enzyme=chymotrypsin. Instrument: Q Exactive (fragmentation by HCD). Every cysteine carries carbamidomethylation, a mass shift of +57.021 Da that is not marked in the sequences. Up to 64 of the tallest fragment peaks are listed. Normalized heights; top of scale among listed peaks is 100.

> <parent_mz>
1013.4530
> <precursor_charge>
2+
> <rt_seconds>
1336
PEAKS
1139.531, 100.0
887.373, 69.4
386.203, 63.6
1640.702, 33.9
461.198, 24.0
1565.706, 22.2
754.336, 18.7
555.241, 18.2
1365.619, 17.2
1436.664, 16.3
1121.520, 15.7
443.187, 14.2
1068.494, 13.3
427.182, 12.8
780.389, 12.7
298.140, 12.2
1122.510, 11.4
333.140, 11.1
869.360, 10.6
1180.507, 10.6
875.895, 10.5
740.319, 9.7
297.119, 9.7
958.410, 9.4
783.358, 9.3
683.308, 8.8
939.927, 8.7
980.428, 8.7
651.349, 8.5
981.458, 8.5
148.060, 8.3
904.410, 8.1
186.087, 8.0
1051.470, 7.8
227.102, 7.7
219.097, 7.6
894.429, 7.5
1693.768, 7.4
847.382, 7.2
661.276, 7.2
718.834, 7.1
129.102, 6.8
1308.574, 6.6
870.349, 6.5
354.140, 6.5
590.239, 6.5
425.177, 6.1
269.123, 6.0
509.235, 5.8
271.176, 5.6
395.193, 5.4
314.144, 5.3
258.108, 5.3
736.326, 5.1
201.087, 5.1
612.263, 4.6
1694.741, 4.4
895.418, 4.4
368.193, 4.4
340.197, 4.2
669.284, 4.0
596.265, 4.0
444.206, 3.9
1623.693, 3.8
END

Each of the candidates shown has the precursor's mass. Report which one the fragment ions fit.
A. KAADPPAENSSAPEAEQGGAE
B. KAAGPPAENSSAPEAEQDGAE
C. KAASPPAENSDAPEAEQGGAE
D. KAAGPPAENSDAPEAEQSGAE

Selected: A, KAADPPAENSSAPEAEQGGAE.

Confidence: 99%
Fragment annotation:
1139.53,b12
887.37,y9
386.20,b4
1640.70,y17
461.20,y5
1565.71,b16
555.24,PEAEQ internal
1365.62,b14
1436.66,b15
1121.52,b12-H2O
443.19,y5-H2O
1068.49,b11
427.18,PEAE internal
780.39,b8
298.14,PAE internal
1122.51,b12-NH3
333.14,y4
869.36,y9-H2O
875.90,b18^2
958.41,y10
783.36,b16^2
939.93,b20^2
651.35,b7
981.46,b10
148.06,y1
904.41,b19^2
186.09,QG internal
1051.47,b11-NH3
227.10,PE internal
219.10,y2
894.43,b9
1693.77,b17
847.38,b17^2
661.28,y7
718.83,b15^2
870.35,y9-NH3
590.24,y6
509.24,PPAEN internal
271.18,b3
395.19,PPAE internal
314.14,QGGA internal
258.11,y3-H2O
201.09,y2-H2O
612.26,PEAEQG internal
368.19,b4-H2O
596.27,PPAENS internal